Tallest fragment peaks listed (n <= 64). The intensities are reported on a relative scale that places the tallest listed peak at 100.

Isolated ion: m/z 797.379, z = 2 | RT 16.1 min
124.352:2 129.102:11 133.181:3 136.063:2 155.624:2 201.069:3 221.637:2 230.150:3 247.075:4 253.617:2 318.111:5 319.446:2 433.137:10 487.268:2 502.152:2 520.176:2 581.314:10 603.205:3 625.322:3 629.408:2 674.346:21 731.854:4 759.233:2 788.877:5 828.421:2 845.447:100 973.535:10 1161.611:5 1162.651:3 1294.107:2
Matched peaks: 845.447 y8 | 973.535 y9 +K | 487.268 y9++ | 1161.611 y11 +ST | 581.314 y11++ | 674.346 y13++ +AD | 731.854 y14++ +D | 247.075 b2 +MD | 318.111 b3 +A | 433.137 b4 +D | 520.176 b5 +S | 828.421 y8-NH3 | 502.152 b5-H2O | 603.205 b6-H2O | 230.150 int(TK)
Interpretation: MDADSTKPGTQSLSR, probability 99%
Mods: none | Formula: C63H108N20O26S | Monoisotopic mass: 1592.7464 Da | Bond coverage: 7 of 14 | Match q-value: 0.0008 | Source protein: Transcriptional regulator, IclR family (Pden_4923, A1BBT9) | Position in protein: 6-20 | Observed mass: 1592.743 Da | Specificity: one end was not made by the enzyme

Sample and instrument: Biological source: Paracoccus denitrificans SD1. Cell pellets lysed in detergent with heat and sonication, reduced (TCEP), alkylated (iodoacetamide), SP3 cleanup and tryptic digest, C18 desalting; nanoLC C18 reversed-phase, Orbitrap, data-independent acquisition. Recorded for this sample: material: cells. The sample was digested using trypsin. Instrument: Orbitrap Exploris 480; fragmentation: HCD.